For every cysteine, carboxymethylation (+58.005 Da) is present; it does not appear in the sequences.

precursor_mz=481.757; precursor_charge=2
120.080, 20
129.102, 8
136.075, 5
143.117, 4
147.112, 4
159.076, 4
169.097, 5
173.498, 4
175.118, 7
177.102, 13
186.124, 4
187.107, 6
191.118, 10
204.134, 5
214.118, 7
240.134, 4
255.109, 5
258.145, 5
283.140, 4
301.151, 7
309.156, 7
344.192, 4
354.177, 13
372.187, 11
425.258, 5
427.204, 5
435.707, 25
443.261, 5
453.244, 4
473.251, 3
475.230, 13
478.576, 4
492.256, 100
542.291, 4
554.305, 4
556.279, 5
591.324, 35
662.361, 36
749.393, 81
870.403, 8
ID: GGVSAVP[+15.9949]GFR
Certainty: more likely than not, 70%
Close rivals: none
Observed mass: 961.499 Da
Marked peaks: F immonium (120.080), SA internal (159.076), VS-18 internal (169.097), y1 (175.118), a3 (186.124), VS internal (187.107), b3 (214.118), VSA-18 internal (240.134), VSA internal (258.145), b4-18 (283.140), b4 (301.151), a5 (344.192), b5-18 (354.177), b5 (372.187), y9(2+) (453.244), y4-17 (475.230), y4 (492.256), y5 (591.324), y6 (662.361), y7 (749.393)

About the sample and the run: The sample was prepared from Sus scrofa. Digest: trypsin. Measurements were performed with Orbitrap Fusion as the instrument.